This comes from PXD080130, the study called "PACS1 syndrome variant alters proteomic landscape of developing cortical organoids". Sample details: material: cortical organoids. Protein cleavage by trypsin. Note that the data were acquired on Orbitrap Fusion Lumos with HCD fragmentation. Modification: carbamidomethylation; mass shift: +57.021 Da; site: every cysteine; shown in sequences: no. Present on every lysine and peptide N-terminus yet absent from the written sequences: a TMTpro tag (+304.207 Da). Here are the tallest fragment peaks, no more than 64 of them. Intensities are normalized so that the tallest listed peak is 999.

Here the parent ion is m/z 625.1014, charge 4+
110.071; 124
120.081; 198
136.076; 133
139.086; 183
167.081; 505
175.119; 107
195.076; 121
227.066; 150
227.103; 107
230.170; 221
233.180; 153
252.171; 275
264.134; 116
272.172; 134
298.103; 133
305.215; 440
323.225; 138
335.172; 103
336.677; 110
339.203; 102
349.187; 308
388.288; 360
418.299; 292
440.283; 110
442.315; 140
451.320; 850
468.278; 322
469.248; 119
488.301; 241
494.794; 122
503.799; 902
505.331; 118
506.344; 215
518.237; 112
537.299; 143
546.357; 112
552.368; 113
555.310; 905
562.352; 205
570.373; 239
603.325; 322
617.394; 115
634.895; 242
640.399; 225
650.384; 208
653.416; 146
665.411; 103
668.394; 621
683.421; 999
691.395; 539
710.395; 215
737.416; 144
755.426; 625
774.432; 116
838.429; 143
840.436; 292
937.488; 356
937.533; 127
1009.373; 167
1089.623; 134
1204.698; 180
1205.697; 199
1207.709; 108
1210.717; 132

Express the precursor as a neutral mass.
2496.376 Da = 4 × (m/z − 1.00728).

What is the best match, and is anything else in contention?
1) YSISLS[+79.9663]PPEQQKK (confidence 99%)

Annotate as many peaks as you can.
{"imm Y": 136.076, "internal PE": 227.103, "whole tag": 305.215, "a1": 440.283, "y2^2": 442.315, "y1": 451.320, "b1": 468.278, "y7^3": 488.301, "y3^2": 506.344, "b2-18": 537.299, "b2": 555.310, "y4^2": 570.373, "y5^2": 634.895, "a3": 640.399, "b3-18": 650.384, "b3": 668.394, "y6^2": 683.421, "b4-18": 737.416, "b4": 755.426, "b6-98": 937.533}